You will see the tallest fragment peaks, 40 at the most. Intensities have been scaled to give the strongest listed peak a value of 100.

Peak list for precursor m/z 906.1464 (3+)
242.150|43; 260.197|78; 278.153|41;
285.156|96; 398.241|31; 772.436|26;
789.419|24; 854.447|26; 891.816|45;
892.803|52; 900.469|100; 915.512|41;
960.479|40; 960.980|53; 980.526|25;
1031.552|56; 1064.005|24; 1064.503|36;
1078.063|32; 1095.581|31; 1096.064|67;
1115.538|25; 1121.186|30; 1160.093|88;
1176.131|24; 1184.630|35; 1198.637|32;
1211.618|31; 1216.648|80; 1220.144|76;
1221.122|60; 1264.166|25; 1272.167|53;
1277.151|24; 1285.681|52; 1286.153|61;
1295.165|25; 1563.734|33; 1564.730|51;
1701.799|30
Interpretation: [Carbamyl]-LQLEETMPSPYGRRIIPEITAMK
Assignment confidence: strong
Modified residues: carbamylation on the N-terminus
Calculated mass: 2715.4088 Da
Mass error: +3.2 ppm
Species: Homo sapiens
Residues whose order the peaks leave open: L1-Q2, E5-T6, M7-I16, P17-T20
Matched peaks:
  900.47 precursor-NH3+++
  285.16 b(2)+
  1160.09 y(20)++
  1216.65 y(21)++
  1220.14 b(21)++
  1272.17 y(22)-NH3++
  1285.68 b(22)++
  242.15 internal-QL
  278.15 y(2)+
  1184.63 b(20)++
  1211.62 b(21)-NH3++
  1095.58 y(19)++
  398.24 b(3)+
  980.53 y(17)++
  789.42 y(7)+
  1277.15 b(22)-NH3++

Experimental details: In terms of species, the sample is from Homo sapiens. Sample details: strain: U2OS; treatment: hydroxyurea; time: 24 h; extract: His10-SUMO-2 conjugate purification (denaturing). Peptides were produced with trypsin as the protease. Fragmentation used: HCD.